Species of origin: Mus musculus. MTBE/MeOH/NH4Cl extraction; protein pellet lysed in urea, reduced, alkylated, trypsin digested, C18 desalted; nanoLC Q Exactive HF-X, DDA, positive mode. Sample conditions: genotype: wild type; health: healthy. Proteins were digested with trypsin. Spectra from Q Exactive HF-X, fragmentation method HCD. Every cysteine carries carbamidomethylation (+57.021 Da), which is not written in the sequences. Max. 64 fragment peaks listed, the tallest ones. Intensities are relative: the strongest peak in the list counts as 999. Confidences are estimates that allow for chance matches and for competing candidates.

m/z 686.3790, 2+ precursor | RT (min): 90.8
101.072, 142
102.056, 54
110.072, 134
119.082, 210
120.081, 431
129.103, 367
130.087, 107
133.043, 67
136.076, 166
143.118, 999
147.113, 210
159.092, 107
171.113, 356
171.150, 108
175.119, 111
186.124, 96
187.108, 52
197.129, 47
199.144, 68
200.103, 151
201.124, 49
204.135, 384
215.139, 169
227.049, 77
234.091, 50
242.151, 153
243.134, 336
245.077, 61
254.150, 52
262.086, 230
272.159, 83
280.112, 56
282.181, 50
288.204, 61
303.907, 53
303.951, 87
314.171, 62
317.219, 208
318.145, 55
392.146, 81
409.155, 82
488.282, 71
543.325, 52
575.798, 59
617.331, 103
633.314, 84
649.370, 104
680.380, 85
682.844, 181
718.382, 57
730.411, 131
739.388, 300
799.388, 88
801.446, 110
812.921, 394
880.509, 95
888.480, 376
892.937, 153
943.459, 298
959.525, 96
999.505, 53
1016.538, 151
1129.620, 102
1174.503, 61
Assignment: LELQSALEAEIR
Certainty: near certain
Not ruled out: none in contention
Mods: none
Molecular formula: C59H102N16O21
Monoisotopic mass: 1370.7405 Da
Explained intensity: 20%
Backbone bonds with an ion: 9 of 11
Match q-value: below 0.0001
Assigned peaks: imm Q (101.072), imm E (102.056), y1 (175.119), a2 (215.139), b2 (243.134), y2 (288.204), y4 (488.282), y5 (617.331), y6 (730.411), y7 (801.446), y8 (888.480), y9-17 (999.505), y9 (1016.538), y10 (1129.620)